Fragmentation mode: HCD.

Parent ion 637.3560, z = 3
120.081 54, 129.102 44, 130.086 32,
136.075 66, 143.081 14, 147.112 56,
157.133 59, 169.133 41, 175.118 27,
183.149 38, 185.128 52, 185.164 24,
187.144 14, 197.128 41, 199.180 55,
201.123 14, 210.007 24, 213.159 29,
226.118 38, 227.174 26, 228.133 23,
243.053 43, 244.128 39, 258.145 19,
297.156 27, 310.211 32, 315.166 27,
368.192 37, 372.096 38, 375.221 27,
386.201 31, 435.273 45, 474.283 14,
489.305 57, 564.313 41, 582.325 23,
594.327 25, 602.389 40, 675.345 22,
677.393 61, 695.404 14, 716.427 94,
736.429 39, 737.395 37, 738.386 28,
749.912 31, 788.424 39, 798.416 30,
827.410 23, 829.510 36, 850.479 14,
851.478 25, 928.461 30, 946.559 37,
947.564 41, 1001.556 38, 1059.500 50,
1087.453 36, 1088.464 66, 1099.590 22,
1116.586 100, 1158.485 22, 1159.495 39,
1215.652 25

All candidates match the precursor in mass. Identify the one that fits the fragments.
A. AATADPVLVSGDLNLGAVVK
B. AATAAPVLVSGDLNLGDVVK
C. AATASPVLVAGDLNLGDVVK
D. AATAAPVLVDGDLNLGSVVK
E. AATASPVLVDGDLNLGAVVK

Which one? D, AATAAPVLVDGDLNLGSVVK. b and y ions that find a matching peak: 4 for A, 9 for B, 4 for C, 14 for D and 4 for E.

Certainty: 99%
Assigned peaks: 147.11 [y1], 489.31 [y5], 602.39 [y6], 716.43 [y7], 829.51 [y8], 1001.56 [y10], 1116.59 [y11], 1215.65 [y12], 143.08 [b2], 244.13 [b3], 315.17 [b4], 386.20 [b5], 582.33 [b7], 695.40 [b8], 129.10 [y1-H2O], 130.09 [y1-NH3], 226.12 [b3-H2O], 297.16 [b4-H2O], 368.19 [b5-H2O], 564.31 [b7-H2O], 677.39 [b8-H2O], 258.15 [int. LGS], 310.21 [int. PVL]